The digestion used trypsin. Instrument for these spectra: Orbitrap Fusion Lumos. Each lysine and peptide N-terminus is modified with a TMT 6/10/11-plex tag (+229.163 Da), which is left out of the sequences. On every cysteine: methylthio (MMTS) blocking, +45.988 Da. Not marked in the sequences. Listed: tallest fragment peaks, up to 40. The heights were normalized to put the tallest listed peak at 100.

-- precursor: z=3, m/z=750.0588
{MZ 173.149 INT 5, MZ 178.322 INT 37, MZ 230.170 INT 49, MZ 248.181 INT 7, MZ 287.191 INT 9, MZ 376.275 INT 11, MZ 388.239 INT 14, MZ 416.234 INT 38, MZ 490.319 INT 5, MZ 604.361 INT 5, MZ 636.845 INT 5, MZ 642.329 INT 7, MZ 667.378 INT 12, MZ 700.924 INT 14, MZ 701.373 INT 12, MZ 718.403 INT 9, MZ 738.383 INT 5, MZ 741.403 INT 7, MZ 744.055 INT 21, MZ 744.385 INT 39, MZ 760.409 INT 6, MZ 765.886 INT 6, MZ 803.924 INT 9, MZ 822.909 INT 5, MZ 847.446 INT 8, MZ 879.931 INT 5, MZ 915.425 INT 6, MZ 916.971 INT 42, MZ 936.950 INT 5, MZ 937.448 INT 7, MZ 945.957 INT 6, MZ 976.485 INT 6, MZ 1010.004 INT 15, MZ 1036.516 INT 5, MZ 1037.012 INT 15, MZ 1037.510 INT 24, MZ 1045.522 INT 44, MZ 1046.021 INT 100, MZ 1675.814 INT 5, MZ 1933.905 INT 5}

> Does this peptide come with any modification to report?
No modification to report.

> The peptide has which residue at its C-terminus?
Lysine [K].

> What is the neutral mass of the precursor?
A neutral mass of 2247.155 Da follows from (m/z − 1.00728) × 3.

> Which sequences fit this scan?
- GEPESGEKEENNNK 0.99

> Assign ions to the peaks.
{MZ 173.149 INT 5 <unassigned>, MZ 178.322 INT 37 <unassigned>, MZ 230.170 INT 49 <tag ion>, MZ 248.181 INT 7 <unassigned>, MZ 287.191 INT 9 <b1>, MZ 376.275 INT 11 <y1>, MZ 388.239 INT 14 <a2>, MZ 416.234 INT 38 <b2>, MZ 490.319 INT 5 <y2>, MZ 604.361 INT 5 <y3>, MZ 636.845 INT 5 <b8 2+>, MZ 642.329 INT 7 <b4>, MZ 667.378 INT 12 <y7 2+>, MZ 700.924 INT 14 <unassigned>, MZ 701.373 INT 12 <unassigned>, MZ 718.403 INT 9 <y4>, MZ 738.383 INT 5 <unassigned>, MZ 741.403 INT 7 <unassigned>, MZ 744.055 INT 21 <prec-H2O 3+>, MZ 744.385 INT 39 <prec-NH3 3+>, MZ 760.409 INT 6 <y9 2+>, MZ 765.886 INT 6 <b10 2+>, MZ 803.924 INT 9 <y10 2+>, MZ 822.909 INT 5 <b11 2+>, MZ 847.446 INT 8 <y5>, MZ 879.931 INT 5 <b12 2+>, MZ 915.425 INT 6 <b7>, MZ 916.971 INT 42 <y12 2+>, MZ 936.950 INT 5 <b13 2+>, MZ 937.448 INT 7 <b13 2+ 13C>, MZ 945.957 INT 6 <unassigned>, MZ 976.485 INT 6 <y6>, MZ 1010.004 INT 15 <unassigned>, MZ 1036.516 INT 5 <unassigned>, MZ 1037.012 INT 15 <unassigned>, MZ 1037.510 INT 24 <unassigned>, MZ 1045.522 INT 44 <unassigned>, MZ 1046.021 INT 100 <unassigned>, MZ 1675.814 INT 5 <unassigned>, MZ 1933.905 INT 5 <unassigned>}

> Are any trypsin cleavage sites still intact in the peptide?
The peptide has 1, after K8.

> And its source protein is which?
Heterochromatin protein 1-binding protein 3 (Hp1bp3, Q3TEA8), residues 98 to 111.